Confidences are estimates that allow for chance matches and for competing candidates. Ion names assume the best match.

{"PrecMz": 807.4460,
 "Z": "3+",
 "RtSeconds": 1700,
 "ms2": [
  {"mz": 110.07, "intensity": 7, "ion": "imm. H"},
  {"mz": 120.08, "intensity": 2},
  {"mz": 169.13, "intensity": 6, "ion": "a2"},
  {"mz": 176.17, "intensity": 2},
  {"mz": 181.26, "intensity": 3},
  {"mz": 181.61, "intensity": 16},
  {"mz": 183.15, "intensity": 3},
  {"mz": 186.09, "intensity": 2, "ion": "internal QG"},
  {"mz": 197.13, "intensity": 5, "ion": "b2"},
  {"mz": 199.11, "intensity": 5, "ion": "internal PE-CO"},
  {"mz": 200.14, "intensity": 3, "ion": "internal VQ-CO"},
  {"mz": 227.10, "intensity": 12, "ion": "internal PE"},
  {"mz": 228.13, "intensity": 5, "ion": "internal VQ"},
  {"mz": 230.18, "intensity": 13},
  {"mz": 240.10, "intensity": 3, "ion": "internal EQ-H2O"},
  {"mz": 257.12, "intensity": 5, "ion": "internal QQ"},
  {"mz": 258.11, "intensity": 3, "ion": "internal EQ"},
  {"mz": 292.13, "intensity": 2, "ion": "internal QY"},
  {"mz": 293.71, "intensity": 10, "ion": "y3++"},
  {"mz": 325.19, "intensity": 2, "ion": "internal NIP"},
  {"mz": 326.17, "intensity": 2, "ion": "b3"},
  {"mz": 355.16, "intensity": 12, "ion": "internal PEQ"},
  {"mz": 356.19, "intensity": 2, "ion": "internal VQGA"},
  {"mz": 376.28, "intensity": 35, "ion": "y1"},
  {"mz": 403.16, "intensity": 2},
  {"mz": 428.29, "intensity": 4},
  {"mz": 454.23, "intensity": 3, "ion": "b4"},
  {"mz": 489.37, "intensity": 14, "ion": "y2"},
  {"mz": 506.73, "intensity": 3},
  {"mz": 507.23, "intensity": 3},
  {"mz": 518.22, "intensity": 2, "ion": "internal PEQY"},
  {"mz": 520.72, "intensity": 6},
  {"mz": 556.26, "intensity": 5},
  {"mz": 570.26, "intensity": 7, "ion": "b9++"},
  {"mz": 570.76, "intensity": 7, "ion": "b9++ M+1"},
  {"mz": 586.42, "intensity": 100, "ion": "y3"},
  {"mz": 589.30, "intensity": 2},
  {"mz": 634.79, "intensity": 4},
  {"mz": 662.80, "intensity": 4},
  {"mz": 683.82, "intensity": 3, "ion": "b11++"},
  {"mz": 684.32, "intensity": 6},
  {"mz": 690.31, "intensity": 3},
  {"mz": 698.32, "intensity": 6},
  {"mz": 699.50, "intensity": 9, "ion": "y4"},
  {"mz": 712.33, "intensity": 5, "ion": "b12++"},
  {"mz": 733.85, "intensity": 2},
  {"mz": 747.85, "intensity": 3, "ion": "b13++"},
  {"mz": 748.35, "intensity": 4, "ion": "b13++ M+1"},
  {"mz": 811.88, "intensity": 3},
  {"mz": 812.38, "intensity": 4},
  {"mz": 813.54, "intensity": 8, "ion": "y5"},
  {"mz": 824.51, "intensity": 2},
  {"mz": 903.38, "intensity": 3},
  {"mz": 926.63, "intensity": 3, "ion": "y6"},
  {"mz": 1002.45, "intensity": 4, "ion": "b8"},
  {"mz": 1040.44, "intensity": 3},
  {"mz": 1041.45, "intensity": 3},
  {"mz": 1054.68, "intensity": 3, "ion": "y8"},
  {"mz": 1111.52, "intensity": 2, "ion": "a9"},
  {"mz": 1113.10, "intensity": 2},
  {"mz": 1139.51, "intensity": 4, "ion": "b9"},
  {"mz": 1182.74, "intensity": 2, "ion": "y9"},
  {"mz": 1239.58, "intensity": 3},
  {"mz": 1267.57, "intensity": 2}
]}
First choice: VPEQYQQEHVQGAINIPLK(tmt) 99%
PTMs: a TMT 6/10/11-plex tag on K19 | Formula: C106[13C]4H175N28[15N]O32 | Calculated monoisotopic mass: 2419.3062 Da | Mass error: +4.1 ppm | Intensity explained: 73% | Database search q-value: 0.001 | From protein: Thiosulfate sulfurtransferase PspE (pspE, P23857) | Residues: 28-46 | Species: Escherichia coli | Measured neutral mass: 2419.316 Da

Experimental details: The specimen is from Escherichia coli. The sample: strain: DH5-alpha; material: cell lysate digest; medium: LB broth. Protease for the digest: trypsin. The peptide ions were fragmented by HCD; the mass spectrometer was Orbitrap Fusion.